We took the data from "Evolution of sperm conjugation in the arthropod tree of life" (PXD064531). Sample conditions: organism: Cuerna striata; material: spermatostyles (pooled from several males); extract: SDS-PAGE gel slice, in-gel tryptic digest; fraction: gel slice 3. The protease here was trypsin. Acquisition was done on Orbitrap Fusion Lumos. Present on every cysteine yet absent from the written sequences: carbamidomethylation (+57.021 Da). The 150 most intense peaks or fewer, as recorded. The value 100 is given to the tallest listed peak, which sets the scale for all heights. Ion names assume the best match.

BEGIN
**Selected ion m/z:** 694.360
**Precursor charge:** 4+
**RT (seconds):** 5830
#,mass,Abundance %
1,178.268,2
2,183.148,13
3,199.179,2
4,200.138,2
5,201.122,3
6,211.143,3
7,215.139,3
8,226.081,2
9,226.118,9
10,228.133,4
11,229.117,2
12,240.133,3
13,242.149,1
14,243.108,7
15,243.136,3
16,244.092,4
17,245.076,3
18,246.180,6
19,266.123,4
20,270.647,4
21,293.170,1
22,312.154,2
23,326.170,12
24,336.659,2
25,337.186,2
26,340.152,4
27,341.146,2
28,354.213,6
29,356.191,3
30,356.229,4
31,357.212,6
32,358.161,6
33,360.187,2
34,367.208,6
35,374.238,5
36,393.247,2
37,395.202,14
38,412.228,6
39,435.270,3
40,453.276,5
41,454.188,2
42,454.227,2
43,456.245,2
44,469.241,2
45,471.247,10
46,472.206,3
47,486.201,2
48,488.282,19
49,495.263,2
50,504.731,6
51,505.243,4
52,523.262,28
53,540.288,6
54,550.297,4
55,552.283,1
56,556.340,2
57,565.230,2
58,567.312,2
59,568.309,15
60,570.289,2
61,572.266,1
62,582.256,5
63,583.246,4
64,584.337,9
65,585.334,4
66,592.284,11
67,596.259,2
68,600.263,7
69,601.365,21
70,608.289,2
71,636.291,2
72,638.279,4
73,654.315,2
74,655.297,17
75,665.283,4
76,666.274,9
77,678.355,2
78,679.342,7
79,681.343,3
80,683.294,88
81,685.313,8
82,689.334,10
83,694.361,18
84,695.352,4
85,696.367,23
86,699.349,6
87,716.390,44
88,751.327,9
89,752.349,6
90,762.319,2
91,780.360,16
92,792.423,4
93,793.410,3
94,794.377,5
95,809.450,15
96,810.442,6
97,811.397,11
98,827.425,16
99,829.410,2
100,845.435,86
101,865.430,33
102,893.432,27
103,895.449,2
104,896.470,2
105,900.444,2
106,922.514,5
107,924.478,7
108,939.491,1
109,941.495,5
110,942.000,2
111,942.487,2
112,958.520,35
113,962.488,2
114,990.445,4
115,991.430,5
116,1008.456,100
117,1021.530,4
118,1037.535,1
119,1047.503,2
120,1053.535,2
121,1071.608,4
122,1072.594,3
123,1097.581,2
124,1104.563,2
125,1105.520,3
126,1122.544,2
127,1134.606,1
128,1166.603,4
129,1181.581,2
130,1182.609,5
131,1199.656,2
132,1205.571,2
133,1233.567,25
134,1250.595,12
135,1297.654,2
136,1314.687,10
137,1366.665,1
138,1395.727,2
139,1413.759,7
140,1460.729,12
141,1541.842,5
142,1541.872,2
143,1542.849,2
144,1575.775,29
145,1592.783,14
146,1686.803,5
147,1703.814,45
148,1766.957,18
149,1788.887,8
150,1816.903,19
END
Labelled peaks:
ion	m/z
y2	246.180
y3	374.238
y4	488.282
y5	601.365
y6	716.390
y7	845.435
y8	958.520
y9	1071.608
y10	1199.656
y11	1314.687
y12	1413.759
y13	1541.842
y15	1766.957
y16^2	941.495
y23^3	896.470
b4	395.202
b5	523.262
b6	683.294
b8	893.432
b9	1008.456
b9^2	504.731
b10	1105.520
b11	1233.567
b12^2	681.343
b13	1460.729
b14	1575.775
b15	1703.814
b16	1816.903
y3-H2O	356.229
y3-NH3	357.212
y5-NH3	584.337
y7-H2O	827.425
y11-NH3	1297.654
y12-H2O	1395.727
b3-H2O	240.133
b5-H2O	505.243
b6-H2O	665.283
b6-NH3	666.274
b9-H2O	990.445
b9-NH3	991.430
b11-H2O^2	608.289
b15-NH3	1686.803
b16-NH3^2	900.444
a4	367.208
a6	655.297
a8	865.430
a11	1205.571
prec^4	694.361
int(PI-CO)	183.148
int(LN-CO)	200.138
int(ID-CO)	201.122
int(PI)	211.143
int(LE-CO)	215.139
int(PQ)	226.118
int(LN)	228.133
int(ID)	229.117
int(QL)	242.149
int(NQ)	243.108
int(LE)	243.136
int(DQ)	244.092
int(ED)	245.076
int(HQ)	266.123
int(PID)	326.170
int(LED-H2O)	340.152
int(DPQ)	341.146
int(PQK)	354.213
int(LNQ)	356.191
int(LED)	358.161
int(IDPQ)	454.227
int(VDQL)	456.245
int(DPQK)	469.241
int(LLED)	471.247
int(EDLN)	472.206
int(CPID)	486.201
int(PQKVD)	568.309
int(PQKVDQ)	696.367
y5-NH3 M+1	585.334
y16^2 M+1	942.000
y13 M+1	1542.849
Best hit: SGLHQCPIDPQKVDQLLEDLNQVK (99%)
Mods: only the fixed ones
Calculated monoisotopic mass: 2773.4069 Da
Precursor neutral mass: 2773.411 Da
Order not fixed by the main ion series: G2-H4, P7-I8, V23-K24